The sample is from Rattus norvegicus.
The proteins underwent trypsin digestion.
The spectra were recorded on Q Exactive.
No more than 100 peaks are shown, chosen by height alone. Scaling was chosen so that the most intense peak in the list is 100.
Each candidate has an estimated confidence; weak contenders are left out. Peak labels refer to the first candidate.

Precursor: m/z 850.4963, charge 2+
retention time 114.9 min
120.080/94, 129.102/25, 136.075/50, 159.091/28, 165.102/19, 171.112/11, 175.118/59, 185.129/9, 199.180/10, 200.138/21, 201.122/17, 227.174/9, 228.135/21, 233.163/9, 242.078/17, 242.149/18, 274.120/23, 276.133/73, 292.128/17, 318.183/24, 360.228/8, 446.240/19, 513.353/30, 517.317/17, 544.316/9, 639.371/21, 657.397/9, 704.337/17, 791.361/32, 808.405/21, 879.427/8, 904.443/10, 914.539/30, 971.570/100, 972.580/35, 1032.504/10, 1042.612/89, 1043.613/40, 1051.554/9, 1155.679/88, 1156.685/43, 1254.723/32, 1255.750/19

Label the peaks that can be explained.
120.08  immonium F
171.11  b2
175.12  y1
185.13  internal LA
200.14  internal QV-CO
201.12  internal TV
228.14  internal QV
242.15  internal LQ
276.13  internal FQ
318.18  b3
446.24  b4
544.32  y4
657.40  y5
914.54  y8
971.57  y9
972.58  y9 iso1
1042.61  y10
1043.61  y10 iso1
1155.68  y11
1156.69  y11 iso1

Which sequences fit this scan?
GLFQVLAGGTVLQLQR 99%